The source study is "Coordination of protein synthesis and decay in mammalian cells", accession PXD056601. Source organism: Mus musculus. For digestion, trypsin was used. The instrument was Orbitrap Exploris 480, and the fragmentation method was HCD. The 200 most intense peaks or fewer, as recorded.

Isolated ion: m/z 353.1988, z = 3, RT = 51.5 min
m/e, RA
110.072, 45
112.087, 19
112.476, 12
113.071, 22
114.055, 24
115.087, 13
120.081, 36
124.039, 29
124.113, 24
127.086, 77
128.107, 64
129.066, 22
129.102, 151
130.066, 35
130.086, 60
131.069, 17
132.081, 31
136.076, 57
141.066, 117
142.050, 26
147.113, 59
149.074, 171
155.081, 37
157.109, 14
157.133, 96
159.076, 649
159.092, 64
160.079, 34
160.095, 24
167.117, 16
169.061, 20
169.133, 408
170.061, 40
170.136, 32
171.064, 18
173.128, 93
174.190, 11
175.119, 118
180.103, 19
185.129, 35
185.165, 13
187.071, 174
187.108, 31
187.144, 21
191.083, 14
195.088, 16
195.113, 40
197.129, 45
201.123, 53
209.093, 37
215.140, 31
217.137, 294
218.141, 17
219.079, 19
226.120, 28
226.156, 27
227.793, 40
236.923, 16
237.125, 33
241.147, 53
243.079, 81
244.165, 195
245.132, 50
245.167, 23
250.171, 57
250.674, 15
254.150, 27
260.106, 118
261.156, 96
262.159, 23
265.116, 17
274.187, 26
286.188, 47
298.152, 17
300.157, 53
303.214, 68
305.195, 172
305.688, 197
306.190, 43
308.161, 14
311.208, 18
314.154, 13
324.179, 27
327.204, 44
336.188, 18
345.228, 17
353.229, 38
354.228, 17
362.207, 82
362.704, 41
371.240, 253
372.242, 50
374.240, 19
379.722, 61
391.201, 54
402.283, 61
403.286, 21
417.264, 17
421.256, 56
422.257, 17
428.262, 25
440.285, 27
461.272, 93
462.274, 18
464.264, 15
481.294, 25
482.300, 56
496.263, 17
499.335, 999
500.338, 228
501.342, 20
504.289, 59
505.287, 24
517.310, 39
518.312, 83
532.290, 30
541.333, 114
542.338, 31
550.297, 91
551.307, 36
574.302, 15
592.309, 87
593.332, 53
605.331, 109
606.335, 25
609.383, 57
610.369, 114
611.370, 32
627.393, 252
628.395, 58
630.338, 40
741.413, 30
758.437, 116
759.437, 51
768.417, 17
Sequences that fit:
1) DALMQPVRK - firm
Modified residues: none; Molecular formula: C45H80N14O13S; Calculated monoisotopic mass: 1056.5750 Da; Mass error: -0.4 ppm; Backbone bonds with an ion: 7 of 8; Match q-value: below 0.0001; Source protein: Vacuolar protein sorting-associated protein 4B (Vps4b, P46467); Taxon: Mus musculus; Neutral mass: 1056.575 Da; Residues whose order the peaks leave open: D1-A2
Annotated peaks: y1 +K at 147.113; y2 +R at 303.214; y3 +V at 402.283; y4 +P at 499.335; y4++ at 250.171; y5 +Q at 627.393; y6 +M at 758.437; y6++ at 379.722; b2 +DA at 187.071; b3 +L at 300.157; y1-H2O at 129.102; y1-NH3 at 130.086; y2-NH3 at 286.188; y5-NH3 at 610.369; y5-NH3++ at 305.688; y6-NH3 at 741.413; b2-H2O at 169.061; a2 at 159.076; int(PVR) at 353.229; immonium R-NH3 at 112.087; a2 M+1 at 160.079; y4++ M+1 at 250.674; y5-NH3++ M+1 at 306.190; y3 M+1 at 403.286; y4 M+1 at 500.338; y4 M+2 at 501.342; y5-NH3 M+1 at 611.370; y5 M+1 at 628.395; y6 M+1 at 759.437